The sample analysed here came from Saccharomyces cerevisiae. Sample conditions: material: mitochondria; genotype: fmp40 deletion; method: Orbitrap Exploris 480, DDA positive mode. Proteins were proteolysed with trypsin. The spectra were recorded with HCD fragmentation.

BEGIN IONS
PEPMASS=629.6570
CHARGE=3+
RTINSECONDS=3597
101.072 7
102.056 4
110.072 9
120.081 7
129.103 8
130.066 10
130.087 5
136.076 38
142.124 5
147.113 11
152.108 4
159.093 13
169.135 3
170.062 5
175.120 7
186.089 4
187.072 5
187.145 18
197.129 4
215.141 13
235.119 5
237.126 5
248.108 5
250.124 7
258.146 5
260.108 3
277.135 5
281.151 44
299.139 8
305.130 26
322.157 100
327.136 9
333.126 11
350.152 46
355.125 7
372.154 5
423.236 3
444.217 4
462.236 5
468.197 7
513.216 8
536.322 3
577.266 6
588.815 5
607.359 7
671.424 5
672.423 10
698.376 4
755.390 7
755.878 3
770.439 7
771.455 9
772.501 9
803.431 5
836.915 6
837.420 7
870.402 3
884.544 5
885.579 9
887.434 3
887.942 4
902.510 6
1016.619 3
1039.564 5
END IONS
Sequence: LTYDFAHHVLIDWEK - 99%
Mods: none | Formula: C90H127N21O24 | Precursor mass error: +6.8 ppm | Bonds covered: 10 of 14 | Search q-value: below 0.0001 | From protein: Mitochondrial hydrolase YKR070W (YKR070W, P36151) | Protein positions: 250-264 | Taxon: Saccharomyces cerevisiae | Measured neutral mass: 1885.949 Da
What each peak is: {"immonium E": 102.056, "immonium H": 110.072, "immonium F": 120.081, "y1-H2O": 129.103, "y2-NH3²⁺": 130.066, "y1-NH3": 130.087, "immonium Y": 136.076, "y1": 147.113, "immonium W": 159.093, "a2": 187.145, "b2-H2O": 197.129, "b2": 215.141, "y2-H2O": 258.146, "y3": 462.236, "y4": 577.266, "y9²⁺": 588.815, "y12²⁺": 755.390, "y6": 803.431, "y13²⁺": 836.915, "y13²⁺ isotope": 837.420, "y14²⁺": 887.434, "y14²⁺ isotope": 887.942, "y7": 902.510, "y8": 1039.564}